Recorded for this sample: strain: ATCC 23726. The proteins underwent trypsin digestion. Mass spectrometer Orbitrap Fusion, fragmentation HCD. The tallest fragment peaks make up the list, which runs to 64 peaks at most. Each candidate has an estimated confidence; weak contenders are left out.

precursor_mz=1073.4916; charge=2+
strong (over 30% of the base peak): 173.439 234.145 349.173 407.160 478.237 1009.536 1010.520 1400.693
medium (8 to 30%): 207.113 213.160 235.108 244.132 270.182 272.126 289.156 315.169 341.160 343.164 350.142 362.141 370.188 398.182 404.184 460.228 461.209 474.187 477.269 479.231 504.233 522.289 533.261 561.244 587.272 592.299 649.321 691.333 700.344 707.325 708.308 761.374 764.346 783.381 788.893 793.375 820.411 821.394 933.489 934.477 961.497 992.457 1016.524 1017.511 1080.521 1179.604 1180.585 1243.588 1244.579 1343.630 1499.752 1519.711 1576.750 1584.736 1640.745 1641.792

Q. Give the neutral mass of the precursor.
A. Subtract 1.00728 from the m/z and multiply the result by 2: 2144.969 Da.

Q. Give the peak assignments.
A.
y2 234.145
y3 349.173
y4 477.269
y5 592.299
y6 707.325
y7 820.411
y8 933.489
y9 1080.521
y10 1243.588
y14 1640.745
b2 235.108
b4 407.160
y9-CH4SO 1016.524
y13-H2O++ 783.381
a2 207.113
int(DGV) 272.126
int(PGW) 341.160
int(ADGV) 343.164
int(GPGW) 398.182
int(DDKN(deam)) 474.187
int(PGWYM(ox)L) 764.346

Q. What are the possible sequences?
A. YADGVGPGWYM(ox)LIDDKN(deam)SK - 0.99

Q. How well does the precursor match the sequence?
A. Theory gives m/z 1073.4935; the error is then -1.8 ppm.